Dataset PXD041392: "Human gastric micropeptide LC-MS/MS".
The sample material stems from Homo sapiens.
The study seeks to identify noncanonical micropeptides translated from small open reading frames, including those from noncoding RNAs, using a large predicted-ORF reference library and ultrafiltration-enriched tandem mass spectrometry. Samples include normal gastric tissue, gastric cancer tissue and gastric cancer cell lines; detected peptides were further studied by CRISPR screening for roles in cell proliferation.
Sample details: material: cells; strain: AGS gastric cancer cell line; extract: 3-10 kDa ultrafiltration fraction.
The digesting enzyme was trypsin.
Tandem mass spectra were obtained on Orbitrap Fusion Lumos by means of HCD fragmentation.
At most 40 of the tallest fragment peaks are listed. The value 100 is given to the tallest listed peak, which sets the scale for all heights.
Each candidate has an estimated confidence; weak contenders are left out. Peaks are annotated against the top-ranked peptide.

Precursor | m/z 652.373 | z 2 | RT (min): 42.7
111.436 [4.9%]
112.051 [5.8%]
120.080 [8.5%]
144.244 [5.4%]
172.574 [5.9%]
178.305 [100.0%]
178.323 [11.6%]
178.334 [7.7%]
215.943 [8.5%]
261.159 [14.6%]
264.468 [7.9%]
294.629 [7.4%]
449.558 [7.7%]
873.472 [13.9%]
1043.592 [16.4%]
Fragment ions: 261.16 -> b2 +FL | 1043.59 -> b11 | 120.08 -> Imm-F
Peptide: FLKIAEVGAGGNK
Chance of being right: 0.60
Competing matches: none of these (0.40)